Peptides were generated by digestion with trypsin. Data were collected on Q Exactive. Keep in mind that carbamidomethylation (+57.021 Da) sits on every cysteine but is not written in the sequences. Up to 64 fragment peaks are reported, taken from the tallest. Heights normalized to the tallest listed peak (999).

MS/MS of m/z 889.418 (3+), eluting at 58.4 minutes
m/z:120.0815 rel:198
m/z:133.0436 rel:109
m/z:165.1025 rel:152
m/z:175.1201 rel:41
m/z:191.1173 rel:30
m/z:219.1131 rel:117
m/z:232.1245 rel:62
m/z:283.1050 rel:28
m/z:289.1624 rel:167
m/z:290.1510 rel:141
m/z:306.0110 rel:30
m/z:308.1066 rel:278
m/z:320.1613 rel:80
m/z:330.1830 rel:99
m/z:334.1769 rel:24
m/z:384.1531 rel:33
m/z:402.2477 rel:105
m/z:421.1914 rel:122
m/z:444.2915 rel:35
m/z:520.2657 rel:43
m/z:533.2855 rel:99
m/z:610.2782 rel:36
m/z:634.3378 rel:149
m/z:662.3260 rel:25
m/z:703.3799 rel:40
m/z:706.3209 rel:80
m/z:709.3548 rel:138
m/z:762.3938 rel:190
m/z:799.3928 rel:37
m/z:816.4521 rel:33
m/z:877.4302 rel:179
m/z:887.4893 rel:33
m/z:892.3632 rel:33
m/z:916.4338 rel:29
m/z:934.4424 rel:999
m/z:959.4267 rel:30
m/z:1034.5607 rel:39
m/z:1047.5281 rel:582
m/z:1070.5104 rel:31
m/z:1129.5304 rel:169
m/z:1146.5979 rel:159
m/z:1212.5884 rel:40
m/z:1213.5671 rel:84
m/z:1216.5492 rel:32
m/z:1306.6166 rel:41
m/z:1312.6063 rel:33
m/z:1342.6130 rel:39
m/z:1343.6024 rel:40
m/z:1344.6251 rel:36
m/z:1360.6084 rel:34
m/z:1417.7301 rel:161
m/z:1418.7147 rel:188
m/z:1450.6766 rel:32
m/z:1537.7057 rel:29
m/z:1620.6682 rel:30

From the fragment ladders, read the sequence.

For the precursor at m/z 889.418 in charge state 3+, the neutral mass is 2665.232 Da.

y ladder from the C-terminus, baseline water + proton = 19.018:
y1 175.1201: +156.1023 = R
y? 289.1624: +114.0423 = perhaps N, or G + G
y? 402.2477: +113.0853 = L/I
y? 533.2855: +131.0378 = M
y? 634.3378: +101.0523 = T
y? 762.3938: +128.0560 = Q
y? 877.4302: +115.0364 = D
y? 934.4424: +57.0122 = G
y? 1047.5281: +113.0857 = L/I
y? 1146.5979: +99.0698 = V
y? 1306.6166: +160.0187 = C(+57.02)
y? 1450.6766: +144.0600 = possibly G + S (order not shown)
y? 1537.7057: +87.0291 = S
Remainder from the last y ion to MH+: 1128.53 = an unresolved gap

b ions read from the N-terminal end; the starting point is a proton (1.007):
b2 308.1066: +307.0993 = possibly C(+57.02) + F (order not shown)
b3 421.1914: +113.0848 = L/I
b4 520.2657: +99.0743 = V
b6 662.3260: +142.0603 = perhaps A + A
b7 799.3928: +137.0668 = H
b8 959.4267: +160.0339 = C(+57.02)
b10 1129.5304: +170.1037 = possibly A + V, or G + L/I (order not shown)
b11 1216.5492: +87.0188 = S
b13 1360.6084: +144.0592 = possibly G + S (order not shown)

These singly charged ions give only part of the sequence: [gap 307.0993]LV[gap 142.0603]HC[gap 170.1037]S[gap 144.0592]CVLGDQTML[gap 114.0423]R. L stands for leucine or isoleucine, which have the same mass.

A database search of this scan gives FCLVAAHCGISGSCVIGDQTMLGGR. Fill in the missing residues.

FC[+57.0215] weighs 307.099, for the gap of 307.0993.
AA weighs 142.074, for the gap of 142.0603.
GI weighs 170.106, for the gap of 170.1037.
GS weighs 144.053, for the gap of 144.0592.
GG weighs 114.043, for the gap of 114.0423.
Total: 2665.223 Da calculated, 2665.232 Da from the precursor.

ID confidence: confident
Peak assignments: Imm-F at 120.08, Imm-C(cam) at 133.04, y1 at 175.12, y3 at 289.16, b2 at 308.11, y4 at 402.25, b3 at 421.19, b4 at 520.27, y5 at 533.29, y6 at 634.34, b6 at 662.33, y7 at 762.39, b7 at 799.39, y8 at 877.43, y9-H2O at 916.43, y9 at 934.44, b8 at 959.43, y10 at 1047.53, b10 at 1129.53, y11 at 1146.60, b11 at 1216.55, y12 at 1306.62, b13-H2O at 1342.61, b13 at 1360.61, y14 at 1450.68, y15 at 1537.71